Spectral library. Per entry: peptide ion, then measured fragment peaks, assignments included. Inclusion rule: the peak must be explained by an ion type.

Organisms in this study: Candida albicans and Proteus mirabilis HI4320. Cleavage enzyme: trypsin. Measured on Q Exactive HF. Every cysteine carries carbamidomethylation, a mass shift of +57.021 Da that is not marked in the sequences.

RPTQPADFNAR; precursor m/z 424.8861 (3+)
120.08	41	immonium F
141.10	14	internal PA-CO
157.11	9	y1-H2O
158.09	17	y1-NH3
169.10	8	internal PA
175.12	35	y1
186.09	6	internal NA
229.13	8	y2-NH3
237.14	7	b2-NH3
246.16	9	y2
254.16	44	b2
262.12	7	internal FN
284.12	10	internal PAD
327.21	4	a3
337.20	22	b3-H2O
343.17	14	y3-NH3
355.21	23	b3
360.20	15	y3
377.15	5	internal DFN
455.27	36	a4
465.26	7	b4-H2O
483.27	100	b4
507.27	58	y4
622.29	60	y5
693.33	26	y6
790.38	16	y7
Assignment confidence: 0.99

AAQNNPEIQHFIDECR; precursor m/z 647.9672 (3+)
120.08	100	immonium F
133.04	8	immonium C(cam)
143.08	31	b2
175.12	18	y1
199.11	20	internal PE-CO
200.10	18	internal AQ
212.10	9	internal NP
227.10	63	internal PE
229.09	13	internal NN
243.11	12	internal QN
266.12	8	internal QH
271.14	8	b3
285.13	8	internal HF
318.12	8	y2-NH3
335.15	56	y2
340.19	20	internal PEI
341.14	12	internal NPE
379.21	9	internal IQH
464.19	60	y3
468.24	12	internal PEIQ
488.72	9	y7^2+
562.19	8	y4-NH3
579.22	35	y4
692.30	50	y5
722.34	11	y11^2+
839.37	71	y6
976.43	51	y7
1087.46	13	y8-NH3
1104.48	29	y8
1217.56	14	y9
Assignment confidence: 0.99

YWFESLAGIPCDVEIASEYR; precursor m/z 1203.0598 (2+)
120.08	21	immonium F
136.08	27	immonium Y
159.09	30	immonium W
175.12	16	y1
201.12	5	internal SL
242.15	4	internal LAG
243.13	5	internal EI
254.15	6	internal SLA-H2O
272.16	4	internal SLA
277.12	12	internal FE
306.16	7	internal WF-CO
322.15	26	a2
334.15	8	internal WF
338.18	27	y2
346.14	11	internal FES-H2O
350.15	43	b2
364.15	11	internal FES
373.12	13	internal PCD
463.20	10	internal WFE
467.22	4	y3
472.18	12	internal PCDV
497.22	10	b3
554.26	11	y4
601.23	13	internal PCDVE
625.29	16	y5
714.31	5	internal PCDVEI
738.37	14	y6
808.38	4	b6-H2O
867.42	7	y7
966.49	30	y8
1338.60	100	y11
1451.68	8	y12
1508.70	29	y13
1579.75	21	y14
Assignment confidence: 0.99